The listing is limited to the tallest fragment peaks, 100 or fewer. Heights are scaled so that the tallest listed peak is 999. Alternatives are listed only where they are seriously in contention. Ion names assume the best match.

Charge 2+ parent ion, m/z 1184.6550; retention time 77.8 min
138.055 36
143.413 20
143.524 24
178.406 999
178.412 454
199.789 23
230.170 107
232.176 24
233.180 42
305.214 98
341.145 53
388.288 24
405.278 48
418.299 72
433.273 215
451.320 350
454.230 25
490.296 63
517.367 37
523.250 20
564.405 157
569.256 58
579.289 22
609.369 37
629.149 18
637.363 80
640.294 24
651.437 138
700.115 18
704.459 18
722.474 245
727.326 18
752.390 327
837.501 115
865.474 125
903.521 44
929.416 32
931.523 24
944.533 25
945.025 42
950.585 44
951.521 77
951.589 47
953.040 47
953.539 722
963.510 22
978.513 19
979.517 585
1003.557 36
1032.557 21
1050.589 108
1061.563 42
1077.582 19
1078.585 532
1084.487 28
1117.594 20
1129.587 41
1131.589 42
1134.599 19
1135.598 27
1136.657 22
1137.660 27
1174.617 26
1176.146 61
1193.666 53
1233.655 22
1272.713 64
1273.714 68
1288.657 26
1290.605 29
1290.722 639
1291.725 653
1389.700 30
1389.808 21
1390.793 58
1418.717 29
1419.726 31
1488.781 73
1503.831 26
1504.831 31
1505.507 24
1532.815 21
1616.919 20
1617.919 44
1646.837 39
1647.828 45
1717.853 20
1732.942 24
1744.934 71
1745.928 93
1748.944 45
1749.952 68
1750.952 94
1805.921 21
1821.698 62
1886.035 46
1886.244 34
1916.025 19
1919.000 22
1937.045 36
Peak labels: y_1 +K[TMTpro] 451.320 | y_2 +L 564.405 | y_3 +S 651.437 | y_4 +A 722.474 | y_5 +D 837.501 | y_6 +I 950.585 | y_8 +GE 1136.657 | y_9 +G 1193.666 | y_10 +P 1290.722 | y_12 +NV 1503.831 | y_13 +L 1616.919 | b_1 +[TMTpro]-Q 433.273 | b_2 +G 490.296 | b_3 +F 637.363 | b_4 +D 752.390 | b_5 +L 865.474 | b_6 +N 979.517 | b_7 +V 1078.585 | b_11 1418.717 | b_13 +ID 1646.837 | y_4-18 704.459 | y_10-18 1272.713 | y_16-17 1919.000 | b_7-17 1061.563 | a_1 405.278 | a_3 609.369 | a_6 951.521 | a_7 1050.589 | p-17^2 1176.146 | internal PGGE 341.145 | internal PGGEI 454.230 | internal PGGEID 569.256 | cleaved tag 305.214 | y_6 isotope 951.589 | y_8 isotope 1137.660 | y_10-18 isotope 1273.714 | y_10 isotope 1291.725 | b_11 isotope 1419.726 | y_12 isotope 1504.831 | b_13 isotope 1647.828
Peptide call: [TMTpro]-QGFDLNVPGGEIDASLK[TMTpro] (confidence 99%)
Modifications: a TMTpro tag on the N-terminus and a TMTpro tag on K17
Calculated mass: 2367.2931 Da
Error: +1.0 ppm
Matched intensity: 56%
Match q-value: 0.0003

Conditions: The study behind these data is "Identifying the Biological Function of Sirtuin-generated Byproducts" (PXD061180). The sample derives from Homo sapiens. The sample: strain: HCT116; material: cell lysate; extract: soluble fraction after 48-58 °C heat gradient; multiplexed treatments: water control, O-acetyl-ADP-ribose, ADP-ribose, nicotinamide, NAD, AMP (1 mM each). Digest: trypsin. MS/MS on Orbitrap Fusion Lumos, fragmentation by HCD.